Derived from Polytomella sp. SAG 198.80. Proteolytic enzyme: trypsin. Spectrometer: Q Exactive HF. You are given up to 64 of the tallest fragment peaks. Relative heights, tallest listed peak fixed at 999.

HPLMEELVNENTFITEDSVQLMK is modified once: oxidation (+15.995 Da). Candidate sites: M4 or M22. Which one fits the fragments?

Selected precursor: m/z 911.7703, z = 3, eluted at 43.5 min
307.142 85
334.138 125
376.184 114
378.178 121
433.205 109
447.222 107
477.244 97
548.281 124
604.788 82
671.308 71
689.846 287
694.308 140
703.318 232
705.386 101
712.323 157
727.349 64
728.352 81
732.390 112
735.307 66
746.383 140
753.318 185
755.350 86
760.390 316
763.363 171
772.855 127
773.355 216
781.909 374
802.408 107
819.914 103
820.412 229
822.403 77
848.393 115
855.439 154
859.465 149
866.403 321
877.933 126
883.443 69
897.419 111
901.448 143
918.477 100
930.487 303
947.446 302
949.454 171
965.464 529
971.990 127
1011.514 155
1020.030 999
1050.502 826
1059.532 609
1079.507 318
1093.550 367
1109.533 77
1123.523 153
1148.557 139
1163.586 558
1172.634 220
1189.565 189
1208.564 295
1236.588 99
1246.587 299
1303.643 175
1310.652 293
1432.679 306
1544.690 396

Assigned site M4: HPLM[Oxidation]EELVNENTFITEDSVQLMK. When tested against b7 at 866.403, b9 at 1079.507 and y10 at 1163.586, the placement at M4 holds and the placement at M22 does not.

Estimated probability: 99%
Marked peaks:
y9: 1050.502
y10: 1163.586
b8: 965.464
b7: 866.403
b9: 1079.507
b8-H2O: 947.446
b10: 1208.564
y11: 1310.652
b12-H2O++: 703.318
y7: 820.412
b6: 753.318
y8: 949.454
y13++: 763.363
b12++: 712.323
b7-H2O: 848.393
y7-H2O: 802.408
y6: 705.386
b10++: 604.788
b6-H2O: 735.307